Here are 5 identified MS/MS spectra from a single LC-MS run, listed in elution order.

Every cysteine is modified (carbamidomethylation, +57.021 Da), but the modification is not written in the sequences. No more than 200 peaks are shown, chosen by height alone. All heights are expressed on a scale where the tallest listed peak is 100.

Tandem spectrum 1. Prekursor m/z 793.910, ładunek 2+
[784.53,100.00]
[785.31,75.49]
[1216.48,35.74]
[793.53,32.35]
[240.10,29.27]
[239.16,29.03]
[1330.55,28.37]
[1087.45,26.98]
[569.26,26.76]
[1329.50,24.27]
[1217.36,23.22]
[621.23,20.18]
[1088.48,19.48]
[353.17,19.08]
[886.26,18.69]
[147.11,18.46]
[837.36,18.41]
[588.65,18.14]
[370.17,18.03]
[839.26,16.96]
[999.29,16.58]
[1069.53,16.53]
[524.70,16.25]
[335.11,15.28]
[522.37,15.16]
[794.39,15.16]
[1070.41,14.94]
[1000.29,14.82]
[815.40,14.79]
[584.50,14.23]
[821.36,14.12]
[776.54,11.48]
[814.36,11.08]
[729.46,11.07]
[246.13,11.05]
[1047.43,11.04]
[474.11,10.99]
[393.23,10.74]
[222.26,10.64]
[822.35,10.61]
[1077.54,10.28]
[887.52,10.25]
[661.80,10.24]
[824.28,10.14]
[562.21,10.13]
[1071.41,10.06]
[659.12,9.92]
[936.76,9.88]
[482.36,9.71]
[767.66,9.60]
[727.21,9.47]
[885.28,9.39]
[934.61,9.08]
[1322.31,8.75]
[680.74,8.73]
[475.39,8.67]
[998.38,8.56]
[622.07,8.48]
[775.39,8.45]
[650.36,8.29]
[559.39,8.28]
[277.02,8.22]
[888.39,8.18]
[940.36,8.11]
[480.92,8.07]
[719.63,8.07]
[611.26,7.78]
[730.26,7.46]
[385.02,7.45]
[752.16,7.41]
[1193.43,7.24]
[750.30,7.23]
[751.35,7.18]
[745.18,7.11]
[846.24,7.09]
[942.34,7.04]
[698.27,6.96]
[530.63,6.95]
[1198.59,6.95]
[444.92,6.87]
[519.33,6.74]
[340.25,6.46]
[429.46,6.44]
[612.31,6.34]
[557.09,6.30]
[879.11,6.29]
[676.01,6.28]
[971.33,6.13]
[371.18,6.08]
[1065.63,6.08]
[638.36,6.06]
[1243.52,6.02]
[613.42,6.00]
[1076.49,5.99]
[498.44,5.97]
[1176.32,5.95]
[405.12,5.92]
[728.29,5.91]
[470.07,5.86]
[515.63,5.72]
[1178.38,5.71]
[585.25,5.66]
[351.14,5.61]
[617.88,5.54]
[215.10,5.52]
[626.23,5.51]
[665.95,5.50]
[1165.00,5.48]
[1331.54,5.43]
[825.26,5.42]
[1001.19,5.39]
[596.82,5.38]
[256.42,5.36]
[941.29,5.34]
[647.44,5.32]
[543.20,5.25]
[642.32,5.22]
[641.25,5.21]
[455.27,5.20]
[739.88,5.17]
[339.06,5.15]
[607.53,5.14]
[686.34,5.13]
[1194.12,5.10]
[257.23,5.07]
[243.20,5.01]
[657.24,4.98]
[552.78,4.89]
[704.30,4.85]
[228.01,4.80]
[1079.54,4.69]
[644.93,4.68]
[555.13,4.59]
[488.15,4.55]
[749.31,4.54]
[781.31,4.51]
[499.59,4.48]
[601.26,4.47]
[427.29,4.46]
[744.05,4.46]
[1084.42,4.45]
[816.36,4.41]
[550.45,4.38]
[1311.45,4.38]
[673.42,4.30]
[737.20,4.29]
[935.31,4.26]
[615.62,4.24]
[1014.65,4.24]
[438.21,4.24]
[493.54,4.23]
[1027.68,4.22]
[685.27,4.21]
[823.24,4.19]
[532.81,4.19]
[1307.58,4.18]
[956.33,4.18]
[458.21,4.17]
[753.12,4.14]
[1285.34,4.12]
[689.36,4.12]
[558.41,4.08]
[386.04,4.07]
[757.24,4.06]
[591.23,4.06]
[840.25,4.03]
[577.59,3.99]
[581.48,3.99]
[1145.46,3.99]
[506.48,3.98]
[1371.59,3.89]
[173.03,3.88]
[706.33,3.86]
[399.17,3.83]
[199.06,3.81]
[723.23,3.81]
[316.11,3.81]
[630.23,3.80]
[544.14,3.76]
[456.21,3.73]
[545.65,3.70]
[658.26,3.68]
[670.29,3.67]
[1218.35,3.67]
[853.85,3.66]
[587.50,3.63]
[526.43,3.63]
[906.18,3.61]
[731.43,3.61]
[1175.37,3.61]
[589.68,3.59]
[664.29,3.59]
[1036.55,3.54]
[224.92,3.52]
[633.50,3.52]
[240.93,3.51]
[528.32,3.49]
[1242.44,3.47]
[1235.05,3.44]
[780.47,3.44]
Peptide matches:
- QKIESYSEVEFVK picked at isotope +1 | 0.99
Elemental formula: C72H112N16O24
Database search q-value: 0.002
Species: Filifactor alocis
Measured neutral mass: 1585.805 Da (M+1 peak)
Peak identities: 147.11 y1; 239.16 b2-H2O; 240.10 b2-NH3; 246.13 y2; 353.17 b3-NH3; 370.17 b3; 371.18 b3 13C; 393.23 y3; 569.26 b5-NH3; 621.23 y5; 622.07 y5 13C; 729.46 y12^2; 749.31 b6; 750.30 y6; 784.53 p-H2O^2; 837.36 y7; 1047.43 b9-NH3; 1087.45 y9; 1088.48 y9 13C; 1193.43 b10; 1216.48 y10; 1217.36 y10 13C; 1329.50 y11

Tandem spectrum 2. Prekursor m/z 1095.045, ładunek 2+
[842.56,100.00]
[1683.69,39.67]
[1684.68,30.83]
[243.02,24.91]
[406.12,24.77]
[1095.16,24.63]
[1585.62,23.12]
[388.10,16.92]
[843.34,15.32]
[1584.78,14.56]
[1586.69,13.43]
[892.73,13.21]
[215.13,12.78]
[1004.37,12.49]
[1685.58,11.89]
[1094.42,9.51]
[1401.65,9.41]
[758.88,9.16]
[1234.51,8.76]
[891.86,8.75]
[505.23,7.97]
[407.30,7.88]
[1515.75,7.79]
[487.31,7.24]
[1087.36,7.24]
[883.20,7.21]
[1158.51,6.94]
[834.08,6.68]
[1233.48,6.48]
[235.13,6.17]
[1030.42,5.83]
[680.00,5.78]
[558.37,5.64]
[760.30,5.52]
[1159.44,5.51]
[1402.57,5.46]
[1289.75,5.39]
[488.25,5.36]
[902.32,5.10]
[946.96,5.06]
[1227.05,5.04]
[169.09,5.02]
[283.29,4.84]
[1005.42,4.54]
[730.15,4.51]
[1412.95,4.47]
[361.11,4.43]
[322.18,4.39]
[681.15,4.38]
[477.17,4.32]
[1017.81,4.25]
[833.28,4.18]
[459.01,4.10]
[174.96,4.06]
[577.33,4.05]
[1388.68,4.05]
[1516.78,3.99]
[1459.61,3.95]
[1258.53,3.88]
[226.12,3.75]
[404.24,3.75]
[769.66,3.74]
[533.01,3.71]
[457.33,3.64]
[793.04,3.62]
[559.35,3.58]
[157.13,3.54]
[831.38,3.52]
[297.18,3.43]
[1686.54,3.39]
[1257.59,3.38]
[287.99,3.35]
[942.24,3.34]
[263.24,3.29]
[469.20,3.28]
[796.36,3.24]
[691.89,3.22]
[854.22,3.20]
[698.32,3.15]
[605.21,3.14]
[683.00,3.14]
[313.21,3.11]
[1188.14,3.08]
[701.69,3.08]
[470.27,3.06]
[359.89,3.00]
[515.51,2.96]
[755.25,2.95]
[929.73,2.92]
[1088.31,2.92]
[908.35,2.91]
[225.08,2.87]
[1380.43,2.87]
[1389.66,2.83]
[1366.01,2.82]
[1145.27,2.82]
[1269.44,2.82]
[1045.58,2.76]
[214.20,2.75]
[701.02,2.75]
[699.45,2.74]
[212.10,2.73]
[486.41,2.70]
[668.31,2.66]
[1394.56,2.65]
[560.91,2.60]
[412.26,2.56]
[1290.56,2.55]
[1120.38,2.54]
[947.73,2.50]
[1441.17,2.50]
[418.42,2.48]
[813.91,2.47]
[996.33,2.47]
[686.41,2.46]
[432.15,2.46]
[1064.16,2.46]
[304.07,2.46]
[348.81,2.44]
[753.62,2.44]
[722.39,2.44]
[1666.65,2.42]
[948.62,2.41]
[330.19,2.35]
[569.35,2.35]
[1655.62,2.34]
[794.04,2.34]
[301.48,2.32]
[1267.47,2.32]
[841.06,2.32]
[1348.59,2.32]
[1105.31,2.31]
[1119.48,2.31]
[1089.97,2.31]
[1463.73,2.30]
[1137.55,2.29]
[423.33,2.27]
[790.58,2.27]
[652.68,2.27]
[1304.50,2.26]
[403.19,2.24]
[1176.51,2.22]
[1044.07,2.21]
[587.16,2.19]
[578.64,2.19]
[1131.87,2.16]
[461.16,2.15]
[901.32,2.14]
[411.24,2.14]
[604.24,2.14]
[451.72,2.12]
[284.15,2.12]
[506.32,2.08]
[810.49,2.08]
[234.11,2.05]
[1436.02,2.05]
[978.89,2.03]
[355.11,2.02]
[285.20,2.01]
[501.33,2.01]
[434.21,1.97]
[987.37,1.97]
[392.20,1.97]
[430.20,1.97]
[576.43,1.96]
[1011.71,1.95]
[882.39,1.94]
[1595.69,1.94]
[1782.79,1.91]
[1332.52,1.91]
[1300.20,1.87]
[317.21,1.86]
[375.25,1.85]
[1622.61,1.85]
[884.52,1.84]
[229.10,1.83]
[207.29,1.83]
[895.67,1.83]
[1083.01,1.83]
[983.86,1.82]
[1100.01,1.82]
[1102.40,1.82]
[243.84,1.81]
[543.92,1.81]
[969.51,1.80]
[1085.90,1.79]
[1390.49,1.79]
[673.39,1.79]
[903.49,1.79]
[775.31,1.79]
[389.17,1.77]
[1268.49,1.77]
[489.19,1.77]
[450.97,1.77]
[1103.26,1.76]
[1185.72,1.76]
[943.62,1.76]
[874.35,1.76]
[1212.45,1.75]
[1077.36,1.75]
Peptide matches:
- EIYVPAGGPAGGDGGNGGNIIFR picked at isotope +1 | 0.98
Elemental formula: C96H146N28O31
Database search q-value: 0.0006
Species: Filifactor alocis
Measured neutral mass: 2188.075 Da (M+1 peak)
Peak identities: 174.96 y1; 215.13 a2; 225.08 b2-H2O; 243.02 b2; 304.07 y2-H2O; 322.18 y2; 388.10 b3-H2O; 389.17 b3-H2O 13C; 406.12 b3; 407.30 b3 13C; 477.17 a4; 505.23 b4; 506.32 b4 13C; 842.56 y19^2; 891.86 y20^2; 1004.37 y10; 1005.42 y10 13C; 1119.48 y11; 1158.51 y12-H2O; 1176.51 y12; 1233.48 y13; 1304.50 y14; 1394.56 b16-H2O; 1401.65 y15; 1402.57 y15 13C; 1515.75 y17; 1516.78 y17 13C; 1586.69 y18; 1683.69 y19; 1684.68 y19 13C

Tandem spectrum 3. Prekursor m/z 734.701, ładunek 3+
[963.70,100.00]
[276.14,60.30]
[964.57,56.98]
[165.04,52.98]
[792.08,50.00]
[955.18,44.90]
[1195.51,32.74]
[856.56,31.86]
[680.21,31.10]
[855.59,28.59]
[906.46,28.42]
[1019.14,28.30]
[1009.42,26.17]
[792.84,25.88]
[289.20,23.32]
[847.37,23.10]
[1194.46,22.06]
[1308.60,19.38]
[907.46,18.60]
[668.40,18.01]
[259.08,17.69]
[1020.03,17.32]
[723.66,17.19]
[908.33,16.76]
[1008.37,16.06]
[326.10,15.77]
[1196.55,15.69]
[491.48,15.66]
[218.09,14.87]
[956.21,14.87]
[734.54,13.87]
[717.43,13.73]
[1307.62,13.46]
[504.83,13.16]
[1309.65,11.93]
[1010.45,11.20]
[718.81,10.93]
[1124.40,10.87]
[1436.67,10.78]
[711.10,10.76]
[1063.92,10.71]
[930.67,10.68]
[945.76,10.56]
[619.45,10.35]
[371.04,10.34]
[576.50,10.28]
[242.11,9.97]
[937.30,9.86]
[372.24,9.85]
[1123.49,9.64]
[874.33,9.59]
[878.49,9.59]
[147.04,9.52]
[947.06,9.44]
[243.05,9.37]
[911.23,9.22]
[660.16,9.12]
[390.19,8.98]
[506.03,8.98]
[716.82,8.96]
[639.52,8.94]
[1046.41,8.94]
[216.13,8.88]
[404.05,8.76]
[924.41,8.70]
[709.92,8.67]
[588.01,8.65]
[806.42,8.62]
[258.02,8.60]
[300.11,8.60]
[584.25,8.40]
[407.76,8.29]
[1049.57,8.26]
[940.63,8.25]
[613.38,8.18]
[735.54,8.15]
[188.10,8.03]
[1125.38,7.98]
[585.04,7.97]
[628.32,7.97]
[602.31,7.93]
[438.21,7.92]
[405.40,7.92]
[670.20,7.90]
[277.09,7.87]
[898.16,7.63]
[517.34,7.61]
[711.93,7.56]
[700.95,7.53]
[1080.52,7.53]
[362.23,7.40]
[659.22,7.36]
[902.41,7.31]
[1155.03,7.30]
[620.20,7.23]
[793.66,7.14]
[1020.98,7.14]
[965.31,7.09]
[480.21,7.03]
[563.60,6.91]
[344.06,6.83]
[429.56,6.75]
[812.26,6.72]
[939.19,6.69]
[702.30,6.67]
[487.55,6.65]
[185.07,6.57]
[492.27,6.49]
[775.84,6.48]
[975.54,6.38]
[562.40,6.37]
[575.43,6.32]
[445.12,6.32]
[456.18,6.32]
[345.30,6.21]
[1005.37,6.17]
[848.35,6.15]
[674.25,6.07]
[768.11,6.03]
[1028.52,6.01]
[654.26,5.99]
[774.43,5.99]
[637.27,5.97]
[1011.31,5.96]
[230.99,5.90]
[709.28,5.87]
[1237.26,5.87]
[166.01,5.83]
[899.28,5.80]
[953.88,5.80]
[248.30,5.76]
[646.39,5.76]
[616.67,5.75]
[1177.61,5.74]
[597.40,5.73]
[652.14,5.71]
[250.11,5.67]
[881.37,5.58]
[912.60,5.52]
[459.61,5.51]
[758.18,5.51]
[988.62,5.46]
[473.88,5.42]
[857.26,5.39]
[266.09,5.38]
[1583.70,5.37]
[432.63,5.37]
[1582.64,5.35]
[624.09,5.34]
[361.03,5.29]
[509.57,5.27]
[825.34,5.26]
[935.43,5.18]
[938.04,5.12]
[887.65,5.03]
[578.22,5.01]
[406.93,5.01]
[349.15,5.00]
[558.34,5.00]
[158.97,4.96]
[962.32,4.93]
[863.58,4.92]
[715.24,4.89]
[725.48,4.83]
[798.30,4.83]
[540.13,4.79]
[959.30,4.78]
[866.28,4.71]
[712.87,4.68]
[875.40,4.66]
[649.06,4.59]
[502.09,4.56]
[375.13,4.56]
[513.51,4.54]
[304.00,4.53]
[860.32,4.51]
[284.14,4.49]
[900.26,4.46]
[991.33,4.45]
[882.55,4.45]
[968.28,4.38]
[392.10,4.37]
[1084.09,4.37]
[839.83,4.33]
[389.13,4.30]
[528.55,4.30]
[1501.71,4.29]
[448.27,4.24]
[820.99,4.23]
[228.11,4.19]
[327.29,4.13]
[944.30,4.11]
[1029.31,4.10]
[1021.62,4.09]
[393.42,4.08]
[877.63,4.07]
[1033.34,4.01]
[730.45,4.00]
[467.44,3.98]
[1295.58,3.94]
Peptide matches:
- FQNTQFQLADMFARVDAAK picked at isotope +1 | 0.99
Elemental formula: C98H149N27O29S
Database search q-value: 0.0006
Species: Filifactor alocis
Measured neutral mass: 2201.081 Da (M+1 peak)
Peak identities: 147.04 y1; 218.09 y2; 258.02 b2-H2O; 259.08 b2-NH3; 276.14 b2; 289.20 y3; 390.19 b3; 404.05 y4; 504.83 y9^2; 718.81 y13^2; 730.45 y7; 792.08 y14^2; 906.46 y16^2; 963.70 y17^2; 1008.37 y9; 1123.49 y10; 1194.46 y11; 1307.62 y12

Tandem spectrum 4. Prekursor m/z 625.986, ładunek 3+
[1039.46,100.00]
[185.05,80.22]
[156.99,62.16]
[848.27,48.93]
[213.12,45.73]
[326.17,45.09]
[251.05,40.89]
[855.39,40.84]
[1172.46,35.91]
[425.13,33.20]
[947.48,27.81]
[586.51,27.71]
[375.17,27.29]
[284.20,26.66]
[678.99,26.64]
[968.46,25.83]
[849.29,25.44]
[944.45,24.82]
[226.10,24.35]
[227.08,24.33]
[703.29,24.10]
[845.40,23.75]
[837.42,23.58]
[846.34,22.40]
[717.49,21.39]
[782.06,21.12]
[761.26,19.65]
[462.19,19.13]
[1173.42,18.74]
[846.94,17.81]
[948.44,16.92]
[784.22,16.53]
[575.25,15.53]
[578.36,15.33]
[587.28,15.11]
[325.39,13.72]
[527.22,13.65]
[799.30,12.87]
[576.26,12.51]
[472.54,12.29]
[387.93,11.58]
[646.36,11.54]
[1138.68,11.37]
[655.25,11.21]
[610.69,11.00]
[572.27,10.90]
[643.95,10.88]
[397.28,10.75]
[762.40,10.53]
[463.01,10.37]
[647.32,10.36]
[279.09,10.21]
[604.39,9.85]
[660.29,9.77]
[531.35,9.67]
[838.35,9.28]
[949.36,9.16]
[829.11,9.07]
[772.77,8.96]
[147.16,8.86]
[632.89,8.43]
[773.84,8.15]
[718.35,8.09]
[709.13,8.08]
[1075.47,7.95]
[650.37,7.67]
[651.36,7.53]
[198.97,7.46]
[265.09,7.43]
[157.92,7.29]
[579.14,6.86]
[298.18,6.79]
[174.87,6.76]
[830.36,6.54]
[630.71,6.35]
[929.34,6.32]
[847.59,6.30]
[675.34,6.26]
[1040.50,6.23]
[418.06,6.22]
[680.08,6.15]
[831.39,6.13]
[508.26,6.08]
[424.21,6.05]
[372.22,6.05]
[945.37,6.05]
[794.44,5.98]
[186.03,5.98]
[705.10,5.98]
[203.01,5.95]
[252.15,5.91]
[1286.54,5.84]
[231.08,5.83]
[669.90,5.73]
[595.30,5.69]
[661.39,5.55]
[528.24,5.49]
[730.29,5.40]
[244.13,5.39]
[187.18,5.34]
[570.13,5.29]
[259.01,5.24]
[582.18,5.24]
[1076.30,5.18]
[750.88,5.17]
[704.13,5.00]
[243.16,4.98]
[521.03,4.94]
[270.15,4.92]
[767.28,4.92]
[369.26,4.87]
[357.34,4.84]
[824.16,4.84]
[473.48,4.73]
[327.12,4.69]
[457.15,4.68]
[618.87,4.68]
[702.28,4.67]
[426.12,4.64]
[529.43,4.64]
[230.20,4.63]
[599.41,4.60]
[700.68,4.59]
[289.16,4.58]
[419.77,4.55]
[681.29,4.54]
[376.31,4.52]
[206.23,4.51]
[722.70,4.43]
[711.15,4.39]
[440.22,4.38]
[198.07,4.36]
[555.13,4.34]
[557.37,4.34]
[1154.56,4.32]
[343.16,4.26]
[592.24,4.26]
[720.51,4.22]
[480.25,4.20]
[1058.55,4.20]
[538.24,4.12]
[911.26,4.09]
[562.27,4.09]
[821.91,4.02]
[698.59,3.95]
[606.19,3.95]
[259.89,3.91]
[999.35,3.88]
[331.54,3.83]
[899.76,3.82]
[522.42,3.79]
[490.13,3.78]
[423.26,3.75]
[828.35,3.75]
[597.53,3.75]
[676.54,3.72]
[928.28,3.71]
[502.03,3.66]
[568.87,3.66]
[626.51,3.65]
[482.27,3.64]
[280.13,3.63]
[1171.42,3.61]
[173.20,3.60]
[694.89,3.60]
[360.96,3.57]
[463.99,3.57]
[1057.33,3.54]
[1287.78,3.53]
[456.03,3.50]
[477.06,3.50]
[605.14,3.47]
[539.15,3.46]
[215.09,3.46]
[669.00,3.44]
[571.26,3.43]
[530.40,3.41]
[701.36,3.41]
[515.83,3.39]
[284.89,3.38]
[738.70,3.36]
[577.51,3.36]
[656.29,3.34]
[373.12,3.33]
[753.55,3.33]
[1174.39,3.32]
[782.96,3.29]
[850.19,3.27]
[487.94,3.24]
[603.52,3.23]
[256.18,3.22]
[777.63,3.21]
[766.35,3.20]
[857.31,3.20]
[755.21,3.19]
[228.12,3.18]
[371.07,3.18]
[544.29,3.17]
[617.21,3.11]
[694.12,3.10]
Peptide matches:
- MFPEVVPQVSDALSPMK picked at isotope +1 | 0.95
Elemental formula: C84H135N19O25S2
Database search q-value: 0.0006
Species: Filifactor alocis
Measured neutral mass: 1874.936 Da (M+1 peak)
Peak identities: 147.16 y1; 251.05 a2; 279.09 b2; 375.17 y3; 376.31 y3 13C; 425.13 y8^2; 462.19 y4; 575.25 y5; 646.36 y6; 703.29 b6; 704.13 b6 13C; 761.26 y7; 762.40 y7 13C; 799.30 b15^2 or y15^2; 848.27 y8; 849.29 y8 13C; 947.48 y9; 948.44 y9 13C; 1075.47 y10; 1076.30 y10 13C; 1172.46 y11; 1173.42 y11 13C

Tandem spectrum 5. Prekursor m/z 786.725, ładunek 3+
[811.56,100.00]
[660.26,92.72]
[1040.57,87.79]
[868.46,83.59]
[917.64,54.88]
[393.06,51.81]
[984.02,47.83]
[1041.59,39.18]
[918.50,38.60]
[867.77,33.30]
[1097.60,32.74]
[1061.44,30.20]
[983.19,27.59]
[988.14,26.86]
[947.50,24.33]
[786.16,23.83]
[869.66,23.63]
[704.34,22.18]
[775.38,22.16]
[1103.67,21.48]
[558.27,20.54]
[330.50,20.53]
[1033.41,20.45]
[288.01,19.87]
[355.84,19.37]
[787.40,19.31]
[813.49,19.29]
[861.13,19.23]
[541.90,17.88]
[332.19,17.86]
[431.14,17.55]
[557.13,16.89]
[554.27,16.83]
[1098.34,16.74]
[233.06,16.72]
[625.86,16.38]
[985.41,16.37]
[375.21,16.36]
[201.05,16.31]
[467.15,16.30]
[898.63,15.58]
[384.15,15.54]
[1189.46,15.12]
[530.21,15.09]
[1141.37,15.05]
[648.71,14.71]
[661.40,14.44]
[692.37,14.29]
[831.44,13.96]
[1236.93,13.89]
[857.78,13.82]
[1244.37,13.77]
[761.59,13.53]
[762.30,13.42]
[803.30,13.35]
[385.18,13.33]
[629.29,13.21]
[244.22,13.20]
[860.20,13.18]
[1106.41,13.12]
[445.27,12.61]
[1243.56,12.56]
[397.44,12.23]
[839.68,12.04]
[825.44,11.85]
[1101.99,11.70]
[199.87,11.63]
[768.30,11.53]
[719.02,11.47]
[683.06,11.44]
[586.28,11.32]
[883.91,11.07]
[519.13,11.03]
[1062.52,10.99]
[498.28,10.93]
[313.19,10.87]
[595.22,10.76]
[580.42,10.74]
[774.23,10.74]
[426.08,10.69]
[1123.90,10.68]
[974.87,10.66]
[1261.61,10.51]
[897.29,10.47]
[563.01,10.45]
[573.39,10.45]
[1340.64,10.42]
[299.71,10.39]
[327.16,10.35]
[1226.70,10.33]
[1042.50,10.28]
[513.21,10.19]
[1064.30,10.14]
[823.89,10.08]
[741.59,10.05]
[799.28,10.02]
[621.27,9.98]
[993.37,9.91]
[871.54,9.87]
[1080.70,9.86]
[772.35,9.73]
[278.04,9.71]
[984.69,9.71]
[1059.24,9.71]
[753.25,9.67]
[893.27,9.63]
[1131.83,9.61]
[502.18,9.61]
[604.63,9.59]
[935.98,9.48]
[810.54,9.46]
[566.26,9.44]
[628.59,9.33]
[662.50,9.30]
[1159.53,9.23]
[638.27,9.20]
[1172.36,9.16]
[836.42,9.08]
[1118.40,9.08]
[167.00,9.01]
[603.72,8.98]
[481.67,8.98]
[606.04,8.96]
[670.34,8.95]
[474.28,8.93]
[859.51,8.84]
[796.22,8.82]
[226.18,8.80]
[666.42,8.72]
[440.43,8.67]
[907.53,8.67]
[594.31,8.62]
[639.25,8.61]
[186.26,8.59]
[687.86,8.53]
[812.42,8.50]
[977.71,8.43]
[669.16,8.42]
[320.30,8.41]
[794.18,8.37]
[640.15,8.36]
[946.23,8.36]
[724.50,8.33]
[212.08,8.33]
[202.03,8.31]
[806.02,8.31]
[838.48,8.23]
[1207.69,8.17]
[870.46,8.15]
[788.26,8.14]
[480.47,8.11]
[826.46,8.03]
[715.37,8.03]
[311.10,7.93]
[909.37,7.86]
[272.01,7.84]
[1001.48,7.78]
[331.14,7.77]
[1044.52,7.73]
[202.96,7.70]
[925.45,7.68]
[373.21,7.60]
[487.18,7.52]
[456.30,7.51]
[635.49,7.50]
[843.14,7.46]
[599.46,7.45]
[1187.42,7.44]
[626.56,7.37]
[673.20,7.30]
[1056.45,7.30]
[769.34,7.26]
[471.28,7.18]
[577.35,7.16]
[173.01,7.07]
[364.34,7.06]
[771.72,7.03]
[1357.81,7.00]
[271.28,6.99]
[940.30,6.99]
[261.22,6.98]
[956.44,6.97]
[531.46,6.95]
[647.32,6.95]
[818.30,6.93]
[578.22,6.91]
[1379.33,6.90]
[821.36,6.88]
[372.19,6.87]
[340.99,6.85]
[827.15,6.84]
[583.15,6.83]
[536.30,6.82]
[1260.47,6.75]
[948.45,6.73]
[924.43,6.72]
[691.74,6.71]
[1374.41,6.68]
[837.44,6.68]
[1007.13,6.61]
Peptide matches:
- YNDMVIVDLSREFLNSAGASR picked at isotope +1 | 0.98
Elemental formula: C101H161N29O34S
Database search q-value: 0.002
Species: Filifactor alocis
Measured neutral mass: 2357.153 Da (M+1 peak)
Peak identities: 278.04 b2; 372.19 y4-H2O; 373.21 y4-NH3; 393.06 b3; 704.34 y13^2; 775.38 y8; 811.56 y15^2; 818.30 b7-NH3; 868.46 y16^2; 917.64 y17^2; 983.19 y18^2; 984.69 b17^2; 1040.57 y19^2; 1097.60 y20^2; 1207.69 y11

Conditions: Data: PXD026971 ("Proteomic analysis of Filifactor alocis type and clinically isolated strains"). Taxonomy: Filifactor alocis. The study compares the whole proteomes of a Filifactor alocis reference strain and nine clinical oral isolates by label-free quantification, in triplicate cultures per strain. Strains carrying the RTX toxin gene ftxA are compared with strains lacking it. The sample: material: cells; medium: fastidious anaerobe agar; time: 3 days; extract: tryptic digest (PreOmics iST). Enzyme used for proteolysis: trypsin. Mass spectrometer: Orbitrap Fusion. Fragmentation method: HCD. Fragments were measured at unit resolution, so match them within 0.5 m/z.